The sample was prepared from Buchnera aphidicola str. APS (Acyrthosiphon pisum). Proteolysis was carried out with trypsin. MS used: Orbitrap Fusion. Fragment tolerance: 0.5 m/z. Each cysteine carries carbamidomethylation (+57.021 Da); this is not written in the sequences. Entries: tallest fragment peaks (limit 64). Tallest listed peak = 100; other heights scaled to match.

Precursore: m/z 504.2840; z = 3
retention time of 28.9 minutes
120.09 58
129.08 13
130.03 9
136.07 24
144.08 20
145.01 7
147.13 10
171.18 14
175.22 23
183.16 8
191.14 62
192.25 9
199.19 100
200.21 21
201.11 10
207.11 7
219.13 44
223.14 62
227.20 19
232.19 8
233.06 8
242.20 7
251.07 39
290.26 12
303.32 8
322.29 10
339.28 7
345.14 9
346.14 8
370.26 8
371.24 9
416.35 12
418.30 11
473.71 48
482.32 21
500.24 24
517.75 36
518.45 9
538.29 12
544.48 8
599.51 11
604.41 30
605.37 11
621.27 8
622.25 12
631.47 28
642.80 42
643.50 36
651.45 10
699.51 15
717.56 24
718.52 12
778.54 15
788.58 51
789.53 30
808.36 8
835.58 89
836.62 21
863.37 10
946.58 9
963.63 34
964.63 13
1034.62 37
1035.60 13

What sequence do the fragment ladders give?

The precursor, m/z 504.2840 with charge state 3+, has neutral mass 1509.830 Da.

From the C-terminus, the y series, with water plus one proton (19.018) as its origin:
y1 175.22: +156.20 = R
y2 303.32: +128.10 = K/Q
y3 416.35: +113.03 = L/I
y4 544.48: +128.13 = K/Q
y5 631.47: +86.99 = S
y6 778.54: +147.07 = F
y7 835.58: +57.04 = G
y8 963.63: +128.05 = K/Q
y9 1034.62: +70.99 = A
From: last y ion; to: whole peptide (MH+); difference: 476.22 = an unread stretch

From these steps alone: <476.22>A(K/Q)GFS(K/Q)L(K/Q)R. Leu and Ile weigh the same, so both are written L.

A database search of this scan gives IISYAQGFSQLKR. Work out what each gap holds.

The gap of 476.22 is IISY, calculated 476.263.
The peptide's calculated mass is 1509.830 Da.

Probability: 99%
Fragment matches:
m/z 199.19: a(2)
m/z 835.58: y(7)
m/z 120.09: F immonium
m/z 642.80: y(11)++
m/z 1034.62: y(9)
m/z 517.75: y(9)++
m/z 963.63: y(8)
m/z 631.47: y(5)
m/z 136.07: Y immonium
m/z 175.22: y(1)
m/z 482.32: y(8)++
m/z 836.62: y(7) iso1
m/z 227.20: b(2)
m/z 699.51: y(12)++
m/z 778.54: y(6)
m/z 1035.60: y(9) iso1
m/z 964.63: y(8) iso1
m/z 416.35: y(3)
m/z 418.30: y(7)++
m/z 599.51: y(10)++
m/z 946.58: y(8)-NH3
m/z 544.48: y(4)
m/z 303.32: y(2)